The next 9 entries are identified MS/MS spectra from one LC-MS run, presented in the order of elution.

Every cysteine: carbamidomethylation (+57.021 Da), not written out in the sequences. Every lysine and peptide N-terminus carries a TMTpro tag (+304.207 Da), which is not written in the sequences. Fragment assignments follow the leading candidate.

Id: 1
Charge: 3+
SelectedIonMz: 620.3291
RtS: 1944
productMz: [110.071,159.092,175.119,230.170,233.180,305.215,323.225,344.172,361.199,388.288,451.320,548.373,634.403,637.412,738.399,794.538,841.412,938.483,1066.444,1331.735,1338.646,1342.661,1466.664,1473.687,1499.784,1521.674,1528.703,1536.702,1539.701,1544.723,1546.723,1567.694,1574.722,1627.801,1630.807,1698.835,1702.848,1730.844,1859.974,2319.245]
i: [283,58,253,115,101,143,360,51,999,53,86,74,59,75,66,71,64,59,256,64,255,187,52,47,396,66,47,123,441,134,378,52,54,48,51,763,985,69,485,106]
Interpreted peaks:
175.119,y1
361.199,y2
794.538,b2
344.172,y2-NH3
159.092,immonium W
305.215,cleaved tag
Shortlist:
  GKPTSSGCDWR	90%
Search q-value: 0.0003 | Protein match: Excitatory amino acid transporter 3 (Slc1a1, P51907) | Residues: 2-12 | Protein's organism: Rattus norvegicus | Measured neutral mass: 1857.965 Da

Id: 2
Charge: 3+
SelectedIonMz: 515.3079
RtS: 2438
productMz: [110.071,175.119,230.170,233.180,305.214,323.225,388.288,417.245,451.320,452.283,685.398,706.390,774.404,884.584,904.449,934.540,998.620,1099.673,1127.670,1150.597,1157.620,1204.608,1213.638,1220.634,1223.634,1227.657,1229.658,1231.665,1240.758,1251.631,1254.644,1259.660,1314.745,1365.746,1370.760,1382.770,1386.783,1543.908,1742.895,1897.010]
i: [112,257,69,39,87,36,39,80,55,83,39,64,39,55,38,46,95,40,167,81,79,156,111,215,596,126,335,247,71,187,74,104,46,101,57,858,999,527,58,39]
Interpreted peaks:
175.119,y1
417.245,y3
452.283,b1
884.584,b2
998.620,b3
1127.670,b4
1240.758,b5
685.398,b6^2
1099.673,a4
1543.908,precursor
305.214,cleaved tag
Shortlist:
  FKNELER	90%
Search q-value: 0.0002 | Measured neutral mass: 1542.902 Da

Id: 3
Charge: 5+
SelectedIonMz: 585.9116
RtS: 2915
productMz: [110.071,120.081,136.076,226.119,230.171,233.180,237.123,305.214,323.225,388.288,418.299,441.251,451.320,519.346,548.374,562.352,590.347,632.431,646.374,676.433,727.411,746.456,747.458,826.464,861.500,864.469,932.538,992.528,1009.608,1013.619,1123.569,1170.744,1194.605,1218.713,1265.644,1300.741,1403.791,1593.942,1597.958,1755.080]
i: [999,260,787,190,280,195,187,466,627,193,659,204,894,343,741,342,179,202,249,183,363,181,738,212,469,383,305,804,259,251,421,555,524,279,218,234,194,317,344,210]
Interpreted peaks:
451.320,y1
1218.713,y9
1403.791,y11
727.411,b3
864.469,b4
992.528,b5
1123.569,b6
1194.605,b7
1265.644,b8
110.071,immonium H
120.081,immonium F
305.214,cleaved tag
Shortlist:
  QFFHQMAAEQGQAGRPAVDTK	90%
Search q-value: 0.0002 | Protein match: Proline dehydrogenase (Prodh, F1MAR6) | Residues: 282-302 | Protein's organism: Rattus norvegicus | Measured neutral mass: 2924.522 Da

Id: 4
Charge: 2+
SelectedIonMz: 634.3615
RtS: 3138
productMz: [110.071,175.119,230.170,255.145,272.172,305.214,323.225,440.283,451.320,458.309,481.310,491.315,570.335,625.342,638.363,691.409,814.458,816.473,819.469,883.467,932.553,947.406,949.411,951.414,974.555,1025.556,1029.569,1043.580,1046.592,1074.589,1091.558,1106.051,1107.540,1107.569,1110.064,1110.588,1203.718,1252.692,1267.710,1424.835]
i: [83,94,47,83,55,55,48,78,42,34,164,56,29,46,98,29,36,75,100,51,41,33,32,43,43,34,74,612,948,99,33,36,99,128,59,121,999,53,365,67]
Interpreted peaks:
175.119,y1
272.172,y2
570.335,y5
816.473,y7
883.467,b5
255.145,y2-NH3
691.409,b4-CH4SO
819.469,b5-CH4SO
932.553,b6-CH4SO
1267.710,precursor
305.214,cleaved tag
Shortlist:
  M(ox)FVGQIPR	90%
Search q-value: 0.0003 | Protein match: CUGBP Elav-like family member 2 (Celf2, Q792H5) | Residues: 42-49 | Protein's organism: Rattus norvegicus | Measured neutral mass: 1266.708 Da

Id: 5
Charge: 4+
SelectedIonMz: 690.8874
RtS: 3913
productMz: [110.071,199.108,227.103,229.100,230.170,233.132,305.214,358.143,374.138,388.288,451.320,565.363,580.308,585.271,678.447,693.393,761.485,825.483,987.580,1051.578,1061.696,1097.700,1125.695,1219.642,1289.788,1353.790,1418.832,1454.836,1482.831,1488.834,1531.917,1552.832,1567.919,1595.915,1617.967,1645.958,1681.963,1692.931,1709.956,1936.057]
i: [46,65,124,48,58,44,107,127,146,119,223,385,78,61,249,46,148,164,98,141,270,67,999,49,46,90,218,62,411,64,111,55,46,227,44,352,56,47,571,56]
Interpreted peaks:
451.320,y1
565.363,y2
678.447,y3
825.483,y4
1051.578,y6
580.308,b2
693.393,b3
1125.695,b4
1353.790,b6
1482.831,b7
1595.915,b8
1709.956,b9
1936.057,b11
761.485,y4-CH4SO
987.580,y6-CH4SO
1061.696,b4-CH4SO
1289.788,b6-CH4SO
1418.832,b7-CH4SO
1531.917,b8-CH4SO
1645.958,b9-CH4SO
1692.931,b9-NH3
1097.700,a4
1454.836,a7
1567.919,a8
1681.963,a9
199.108,int PE-CO
227.103,int PE
229.100,int PM
358.143,int PME
374.138,int PEM(ox)
585.271,int PMEIN
305.214,cleaved tag
Shortlist:
  M(ox)QLKPMEINPEM(ox)LNK	99%
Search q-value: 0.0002 | Protein match: Ubiquitin carboxyl-terminal hydrolase isozyme L1 (Uchl1, Q00981) | Residues: 1-15 | Protein's organism: Rattus norvegicus | Measured neutral mass: 2759.520 Da

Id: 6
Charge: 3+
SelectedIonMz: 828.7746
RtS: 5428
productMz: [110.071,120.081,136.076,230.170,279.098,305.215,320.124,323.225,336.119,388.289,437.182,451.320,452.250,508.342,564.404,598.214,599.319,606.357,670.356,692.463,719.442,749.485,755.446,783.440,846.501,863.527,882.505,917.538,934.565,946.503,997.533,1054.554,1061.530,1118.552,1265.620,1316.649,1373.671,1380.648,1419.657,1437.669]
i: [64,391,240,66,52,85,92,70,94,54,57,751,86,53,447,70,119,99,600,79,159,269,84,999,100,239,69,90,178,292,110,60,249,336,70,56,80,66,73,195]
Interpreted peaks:
451.320,y1
564.404,y2
692.463,y3
749.485,y4
863.527,y5
934.565,y6
452.250,b1
599.319,b2
670.356,b3
783.440,b4
946.503,b5
1061.530,b6
1118.552,b7
1265.620,b8
1380.648,b9
1437.669,b10
846.501,y5-NH3
917.538,y6-NH3
606.357,b3-CH4SO
719.442,b4-CH4SO
882.505,b5-CH4SO
997.533,b6-CH4SO
1054.554,b7-CH4SO
1316.649,b9-CH4SO
1373.671,b10-CH4SO
1419.657,b10-H2O
755.446,a4
279.098,int YD
320.124,int DGF
336.119,int YDG
120.081,immonium F
136.076,immonium Y
305.215,cleaved tag
Shortlist:
  M(ox)FAIYDGFDGLANGQIK	99%
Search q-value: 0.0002 | Protein match: ATP-dependent 6-phosphofructokinase, platelet type (Pfkp, P47860) | Residues: 443-459 | Protein's organism: Rattus norvegicus | Measured neutral mass: 2483.302 Da

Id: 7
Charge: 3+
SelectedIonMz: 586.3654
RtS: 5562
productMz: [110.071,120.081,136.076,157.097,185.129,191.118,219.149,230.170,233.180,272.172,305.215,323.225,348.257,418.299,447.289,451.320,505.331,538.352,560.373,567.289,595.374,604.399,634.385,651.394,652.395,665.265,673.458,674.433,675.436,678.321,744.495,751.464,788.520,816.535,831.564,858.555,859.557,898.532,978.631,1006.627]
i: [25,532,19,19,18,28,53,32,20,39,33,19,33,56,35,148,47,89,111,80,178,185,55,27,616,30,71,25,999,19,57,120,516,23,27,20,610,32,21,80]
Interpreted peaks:
451.320,y1
538.352,y2
595.374,y3
652.395,y4
751.464,y5
898.532,y6
418.299,b1
505.331,b2
604.399,b3
675.436,b4
788.520,b5
859.557,b6
1006.627,b7
634.385,y4-H2O
831.564,a6
978.631,a7
157.097,int VG
185.129,int AL
120.081,immonium F
305.215,cleaved tag
Shortlist:
  LSVALAFVGGSK	99%
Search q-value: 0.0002 | Protein match: P-type phospholipid transporter (Abca1, A0A8I5ZLK5) | Residues: 1041-1052 | Protein's organism: Rattus norvegicus | Measured neutral mass: 1756.074 Da

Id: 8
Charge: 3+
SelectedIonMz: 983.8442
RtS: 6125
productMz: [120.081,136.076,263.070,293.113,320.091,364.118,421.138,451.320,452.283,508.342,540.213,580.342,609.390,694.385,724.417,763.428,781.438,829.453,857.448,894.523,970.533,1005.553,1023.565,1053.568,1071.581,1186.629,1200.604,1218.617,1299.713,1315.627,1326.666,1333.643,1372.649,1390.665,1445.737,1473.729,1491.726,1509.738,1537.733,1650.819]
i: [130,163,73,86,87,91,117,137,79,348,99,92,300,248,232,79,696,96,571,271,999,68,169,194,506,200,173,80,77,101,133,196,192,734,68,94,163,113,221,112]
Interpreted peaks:
451.320,y1
508.342,y2
609.390,y3
724.417,y4
781.438,y5
894.523,y6
1023.565,y7
1186.629,y8
1299.713,y9
452.283,b1
580.342,b2
694.385,b3
857.448,b4
970.533,b5
1071.581,b6
1218.617,b7
1333.643,b8
1390.665,b9
1537.733,b10
1650.819,b11
763.428,y5-H2O
1005.553,y7-H2O
1053.568,b6-H2O
1200.604,b7-H2O
1315.627,b8-H2O
1326.666,b9-CH4SO
1372.649,b9-H2O
1473.729,b10-CH4SO
829.453,a4
1509.738,a10
263.070,int M(ox)D
293.113,int YE
320.091,int M(ox)DG
364.118,int TM(ox)D
421.138,int TM(ox)DG
120.081,immonium F
136.076,immonium Y
Shortlist:
  FQNYLTM(ox)DGFLLYELGDTGK	99%
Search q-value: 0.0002 | Measured neutral mass: 2948.511 Da

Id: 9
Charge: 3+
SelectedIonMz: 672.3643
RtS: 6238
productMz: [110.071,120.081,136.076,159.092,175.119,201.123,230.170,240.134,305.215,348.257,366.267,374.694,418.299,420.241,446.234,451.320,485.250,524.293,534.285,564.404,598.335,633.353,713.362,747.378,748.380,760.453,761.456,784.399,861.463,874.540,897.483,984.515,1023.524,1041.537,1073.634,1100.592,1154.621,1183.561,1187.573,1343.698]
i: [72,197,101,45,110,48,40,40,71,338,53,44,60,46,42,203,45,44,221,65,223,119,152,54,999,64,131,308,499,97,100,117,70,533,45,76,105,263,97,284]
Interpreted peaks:
175.119,y1
485.250,y3
598.335,y4
713.362,y5
784.399,y6
897.483,y7
984.515,y8
1041.537,y9
1154.621,y10
420.241,b1
534.285,b2
633.353,b3
748.380,b4
861.463,b5
1023.524,y9-H2O
1100.592,b8-H2O
201.123,int SL
120.081,immonium F
136.076,immonium Y
305.215,cleaved tag
Shortlist:
  DNVDLLGSLADLYFR	99%
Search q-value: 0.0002 | Protein match: Anaphase promoting complex subunit 7 (Anapc7, D3ZIT4) | Residues: 302-316 | Protein's organism: Rattus norvegicus | Measured neutral mass: 2014.071 Da

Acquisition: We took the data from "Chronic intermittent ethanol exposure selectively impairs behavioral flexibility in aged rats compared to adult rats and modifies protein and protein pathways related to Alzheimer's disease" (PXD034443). Organism: Rattus norvegicus. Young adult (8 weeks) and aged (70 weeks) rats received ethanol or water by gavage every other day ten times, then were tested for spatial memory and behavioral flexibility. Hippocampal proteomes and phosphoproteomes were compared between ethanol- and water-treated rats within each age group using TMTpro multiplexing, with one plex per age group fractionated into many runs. Experimental condition: material: hippocampus; time: aged (70 weeks old at start); tmt mix: ethanol gavage and water gavage rats; fraction: 8. The proteins underwent trypsin digestion. The spectra were recorded on Q Exactive HF.